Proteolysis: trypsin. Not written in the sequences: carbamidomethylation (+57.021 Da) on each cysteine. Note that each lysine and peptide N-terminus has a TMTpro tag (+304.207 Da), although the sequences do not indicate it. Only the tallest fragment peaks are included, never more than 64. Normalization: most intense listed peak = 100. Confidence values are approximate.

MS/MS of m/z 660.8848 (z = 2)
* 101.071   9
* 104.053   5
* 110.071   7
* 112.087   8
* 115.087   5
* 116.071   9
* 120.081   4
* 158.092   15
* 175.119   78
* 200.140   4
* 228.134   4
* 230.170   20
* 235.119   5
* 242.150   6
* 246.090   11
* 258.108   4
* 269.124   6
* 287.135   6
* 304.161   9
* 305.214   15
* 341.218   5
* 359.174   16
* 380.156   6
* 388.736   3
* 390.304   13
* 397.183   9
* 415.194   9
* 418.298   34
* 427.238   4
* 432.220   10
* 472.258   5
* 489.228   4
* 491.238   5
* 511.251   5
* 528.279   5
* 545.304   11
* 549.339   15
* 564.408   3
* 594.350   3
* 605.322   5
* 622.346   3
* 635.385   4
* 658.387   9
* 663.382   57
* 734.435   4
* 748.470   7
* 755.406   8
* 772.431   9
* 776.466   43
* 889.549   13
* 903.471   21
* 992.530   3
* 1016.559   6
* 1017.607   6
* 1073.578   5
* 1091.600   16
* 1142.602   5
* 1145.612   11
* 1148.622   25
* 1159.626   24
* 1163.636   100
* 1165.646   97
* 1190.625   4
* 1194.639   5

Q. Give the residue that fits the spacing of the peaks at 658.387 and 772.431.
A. gap=114.044; residue=asparagine (N); residue mass=114.043

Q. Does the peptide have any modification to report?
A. No modification to report.

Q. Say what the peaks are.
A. 175.119 -> y1 | 304.161 -> y2 | 432.220 -> y3 | 545.304 -> y4 | 658.387 -> y5 | 772.431 -> y6 | 903.471 -> y7 | 418.298 -> b1 | 549.339 -> b2 | 663.382 -> b3 | 776.466 -> b4 | 889.549 -> b5 | 1017.607 -> b6 | 158.092 -> y1-NH3 | 287.135 -> y2-NH3 | 415.194 -> y3-NH3 | 528.279 -> y4-NH3 | 755.406 -> y6-NH3 | 390.304 -> a1 | 635.385 -> a3 | 748.470 -> a4 | 200.140 -> int(NL-CO) | 228.134 -> int(NL) | 242.150 -> int(LQ) | 246.090 -> int(MN) | 258.108 -> int(QE) | 341.218 -> int(NLL) | 359.174 -> int(MNL) | 472.258 -> int(MNLL) | 101.071 -> immonium Q | 104.053 -> immonium M | 112.087 -> immonium R-NH3 | 305.214 -> whole tag

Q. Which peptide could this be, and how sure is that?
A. LMNLLQER (confidence 0.99)

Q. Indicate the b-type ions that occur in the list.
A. b1, b2, b3, b4, b5 and b6.

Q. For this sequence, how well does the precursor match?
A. The calculated value is m/z 660.8851, and the resulting error is -0.4 ppm.

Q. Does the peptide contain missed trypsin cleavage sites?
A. No missed cleavages.

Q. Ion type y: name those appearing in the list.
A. y1, y2, y3, y4, y5, y6 and y7.